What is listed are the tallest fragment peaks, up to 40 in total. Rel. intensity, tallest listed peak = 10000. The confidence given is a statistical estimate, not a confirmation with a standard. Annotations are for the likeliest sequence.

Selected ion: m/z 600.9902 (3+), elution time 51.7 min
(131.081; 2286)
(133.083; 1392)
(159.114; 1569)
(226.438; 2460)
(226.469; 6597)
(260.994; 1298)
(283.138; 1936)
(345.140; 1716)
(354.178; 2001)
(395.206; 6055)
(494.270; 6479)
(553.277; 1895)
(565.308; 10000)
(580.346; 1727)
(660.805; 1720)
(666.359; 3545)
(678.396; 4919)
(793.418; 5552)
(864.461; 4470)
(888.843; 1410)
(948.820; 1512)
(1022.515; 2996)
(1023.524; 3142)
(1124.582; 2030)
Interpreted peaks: internal SAAD (345.140) | b5 (354.178) | y3 (395.206) | y4 (494.270) | b7 (553.277) | y5 (565.308) | internal PGQALL (580.346) | b8 (666.359) | y6 (678.396) | y7 (793.418) | y8 (864.461) | y10 (1022.515) | y10 isotope (1023.524)
Possible identities:
1. AGAPGQALLSAADLAVGYR - very strong
Chemical formula: C79H129N23O25 | Backbone bonds with an ion: 10 of 18 | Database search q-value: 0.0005 | Observed mass: 1799.949 Da

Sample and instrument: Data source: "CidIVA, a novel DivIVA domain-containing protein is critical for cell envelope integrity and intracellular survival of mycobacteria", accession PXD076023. Proteins were cut into peptides with trypsin. MS2 spectra: HCD, acquired on orbitrap.